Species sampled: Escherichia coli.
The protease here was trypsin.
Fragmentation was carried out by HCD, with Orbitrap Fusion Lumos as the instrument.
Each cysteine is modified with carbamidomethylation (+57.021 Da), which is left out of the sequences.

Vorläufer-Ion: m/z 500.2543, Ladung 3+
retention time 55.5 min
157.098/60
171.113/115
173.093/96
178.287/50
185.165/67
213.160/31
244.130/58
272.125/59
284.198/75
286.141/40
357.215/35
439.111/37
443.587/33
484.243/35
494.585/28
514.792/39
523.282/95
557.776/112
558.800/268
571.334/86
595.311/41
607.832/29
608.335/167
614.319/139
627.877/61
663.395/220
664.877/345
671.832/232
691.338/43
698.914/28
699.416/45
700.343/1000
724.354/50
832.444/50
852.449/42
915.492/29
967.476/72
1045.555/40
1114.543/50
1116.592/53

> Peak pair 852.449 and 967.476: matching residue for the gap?
The difference is 115.027, which corresponds to aspartate (D), residue mass 115.027.

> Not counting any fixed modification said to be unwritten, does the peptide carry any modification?
No, none.

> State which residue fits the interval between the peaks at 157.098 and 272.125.
With a residue mass of 115.027, aspartate (D) matches the gap of 115.027.

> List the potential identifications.
VGDLFDKETFAEK
How sure: 99%

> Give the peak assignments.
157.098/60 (b(2))
171.113/115 (none)
173.093/96 (none)
178.287/50 (none)
185.165/67 (none)
213.160/31 (none)
244.130/58 (a(3))
272.125/59 (b(3))
284.198/75 (none)
286.141/40 (int. GDL)
357.215/35 (none)
439.111/37 (none)
443.587/33 (none)
484.243/35 (y(8)++)
494.585/28 (none)
514.792/39 (none)
523.282/95 (none)
557.776/112 (y(9)++)
558.800/268 (none)
571.334/86 (none)
595.311/41 (y(5))
607.832/29 (none)
608.335/167 (none)
614.319/139 (y(10)++)
627.877/61 (none)
663.395/220 (none)
664.877/345 (none)
671.832/232 (y(11)++)
691.338/43 (y(12)-H2O++)
698.914/28 (none)
699.416/45 (none)
700.343/1000 (y(12)++)
724.354/50 (y(6))
832.444/50 (none)
852.449/42 (y(7))
915.492/29 (none)
967.476/72 (y(8))
1045.555/40 (none)
1114.543/50 (y(9))
1116.592/53 (none)
Likely interfering peptide: AVLVAGGVEAEKLDK, 3+, precursor 500.29. Ions: b(2) 171.113, b(3) 284.198, y(7) 832.444, y(10) 1045.555, y(11) 1116.592